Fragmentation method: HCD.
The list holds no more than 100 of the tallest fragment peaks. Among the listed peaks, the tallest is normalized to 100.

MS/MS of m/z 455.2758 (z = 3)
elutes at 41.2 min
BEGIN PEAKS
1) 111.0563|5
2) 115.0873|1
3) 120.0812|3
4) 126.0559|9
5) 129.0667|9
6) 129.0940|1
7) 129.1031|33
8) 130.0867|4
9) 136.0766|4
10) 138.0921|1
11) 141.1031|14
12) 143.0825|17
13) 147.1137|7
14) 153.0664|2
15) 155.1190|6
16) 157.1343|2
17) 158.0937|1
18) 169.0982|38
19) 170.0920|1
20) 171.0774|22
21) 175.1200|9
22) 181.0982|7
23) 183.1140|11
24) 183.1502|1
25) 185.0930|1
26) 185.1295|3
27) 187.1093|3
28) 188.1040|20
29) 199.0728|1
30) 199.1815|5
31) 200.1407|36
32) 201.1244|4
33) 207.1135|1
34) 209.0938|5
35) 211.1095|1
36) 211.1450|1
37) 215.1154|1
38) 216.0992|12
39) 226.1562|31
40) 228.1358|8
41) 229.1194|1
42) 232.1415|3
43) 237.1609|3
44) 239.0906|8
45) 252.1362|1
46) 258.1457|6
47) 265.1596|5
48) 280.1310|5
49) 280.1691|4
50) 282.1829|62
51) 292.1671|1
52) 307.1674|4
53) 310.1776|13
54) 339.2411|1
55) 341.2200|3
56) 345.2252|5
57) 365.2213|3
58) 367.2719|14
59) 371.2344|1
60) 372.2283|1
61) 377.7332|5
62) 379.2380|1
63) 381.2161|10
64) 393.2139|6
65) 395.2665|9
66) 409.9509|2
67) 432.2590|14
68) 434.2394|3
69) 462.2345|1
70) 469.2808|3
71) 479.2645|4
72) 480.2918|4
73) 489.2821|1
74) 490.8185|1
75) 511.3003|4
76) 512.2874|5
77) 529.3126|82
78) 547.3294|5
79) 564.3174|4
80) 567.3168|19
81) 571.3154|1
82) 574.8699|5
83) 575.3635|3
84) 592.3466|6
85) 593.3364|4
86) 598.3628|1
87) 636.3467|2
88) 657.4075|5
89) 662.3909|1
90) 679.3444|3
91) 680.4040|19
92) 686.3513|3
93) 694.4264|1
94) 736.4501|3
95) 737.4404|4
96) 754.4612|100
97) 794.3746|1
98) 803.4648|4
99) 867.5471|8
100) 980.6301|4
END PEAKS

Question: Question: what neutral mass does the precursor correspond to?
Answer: Evaluating 3 × (m/z − 1.00728) gives 1362.806 Da.

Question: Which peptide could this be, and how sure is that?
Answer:
  NTPALLPKPSLGR (99%)

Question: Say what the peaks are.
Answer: y1-NH3 158.0937; y1 175.1200; a2 188.1040; b2-NH3 199.0728; y2-NH3 215.1154; b2 216.0992; y2 232.1415; int(SLG) 258.1457; y5(2+) 265.1596; int(PAL) 282.1829; int(LPK) 339.2411; y3 345.2252; y7(2+) 377.7332; int(PALL) 395.2665; y4 432.2590; b5-H2O 479.2645; y9(2+) 490.8185; y5-H2O 511.3003; y5-NH3 512.2874; y5 529.3126; y11(2+) 574.8699; b6-H2O 592.3466; b6-NH3 593.3364; y6 657.4075; y7-H2O 736.4501; y7-NH3 737.4404; y7 754.4612; y8 867.5471; y9 980.6301

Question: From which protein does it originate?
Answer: Proline-rich protein 14 (PRR14, Q9BWN1), residues 318 to 330.